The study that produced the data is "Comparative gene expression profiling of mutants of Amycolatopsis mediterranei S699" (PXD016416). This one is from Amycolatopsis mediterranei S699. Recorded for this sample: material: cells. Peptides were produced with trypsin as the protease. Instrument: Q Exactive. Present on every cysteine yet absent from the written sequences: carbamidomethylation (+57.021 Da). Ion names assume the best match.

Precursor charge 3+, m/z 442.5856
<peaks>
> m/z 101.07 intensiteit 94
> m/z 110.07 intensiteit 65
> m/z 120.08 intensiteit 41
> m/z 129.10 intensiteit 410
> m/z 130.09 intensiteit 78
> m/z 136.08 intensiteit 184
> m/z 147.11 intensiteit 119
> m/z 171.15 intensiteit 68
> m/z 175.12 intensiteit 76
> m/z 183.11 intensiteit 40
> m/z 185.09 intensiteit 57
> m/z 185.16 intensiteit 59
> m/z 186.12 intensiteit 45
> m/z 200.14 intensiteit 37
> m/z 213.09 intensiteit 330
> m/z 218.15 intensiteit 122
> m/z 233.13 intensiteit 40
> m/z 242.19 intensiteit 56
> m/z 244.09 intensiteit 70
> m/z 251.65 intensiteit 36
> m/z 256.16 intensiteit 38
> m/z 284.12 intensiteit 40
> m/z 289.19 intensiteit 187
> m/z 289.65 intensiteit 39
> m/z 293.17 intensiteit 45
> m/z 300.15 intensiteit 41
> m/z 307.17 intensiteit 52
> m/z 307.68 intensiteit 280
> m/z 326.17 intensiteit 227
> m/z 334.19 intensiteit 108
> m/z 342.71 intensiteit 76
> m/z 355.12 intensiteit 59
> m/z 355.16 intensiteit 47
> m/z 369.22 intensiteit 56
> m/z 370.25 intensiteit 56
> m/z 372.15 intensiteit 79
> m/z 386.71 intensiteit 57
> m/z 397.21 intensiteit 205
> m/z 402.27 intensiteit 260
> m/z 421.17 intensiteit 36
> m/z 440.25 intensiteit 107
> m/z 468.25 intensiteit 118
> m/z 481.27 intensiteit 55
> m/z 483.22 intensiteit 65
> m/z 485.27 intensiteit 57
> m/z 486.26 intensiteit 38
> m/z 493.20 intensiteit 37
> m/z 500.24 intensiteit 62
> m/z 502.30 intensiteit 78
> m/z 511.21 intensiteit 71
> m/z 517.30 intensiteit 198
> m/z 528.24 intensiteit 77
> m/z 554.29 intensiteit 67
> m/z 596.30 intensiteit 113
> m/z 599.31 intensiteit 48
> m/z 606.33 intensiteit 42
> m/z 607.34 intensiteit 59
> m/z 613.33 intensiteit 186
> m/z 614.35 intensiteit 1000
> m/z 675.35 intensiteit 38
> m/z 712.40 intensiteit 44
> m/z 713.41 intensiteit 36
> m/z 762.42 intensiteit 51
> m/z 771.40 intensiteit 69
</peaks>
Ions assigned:
101.07  immonium Q
129.10  y1-H2O
130.09  y1-NH3
147.11  y1
185.09  internal-PD-CO
200.14  y2-H2O
213.09  internal-PD
218.15  y2
242.19  b2
244.09  internal-QD
256.16  internal-IAA
289.19  y3
300.15  internal-DIA
307.17  b5²⁺
307.68  y6²⁺
326.17  internal-PDI
397.21  internal-PDIA
402.27  y4
468.25  b4-NH3
485.27  b4
517.30  y5
596.30  b5-NH3
613.33  b5
614.35  y6
712.40  b6
Candidates:
1) IKQDQVPDIAAK | 0.99
Elemental formula: C58H100N16O19
Cleavages seen: 9 of 11
From protein: Peptidase/hydrolase (RAM_25245, A0A9R0NZG3)
Species: Amycolatopsis mediterranei
Precursor neutral mass: 1324.735 Da
Order taken from the database: I1-K2, Q3-D4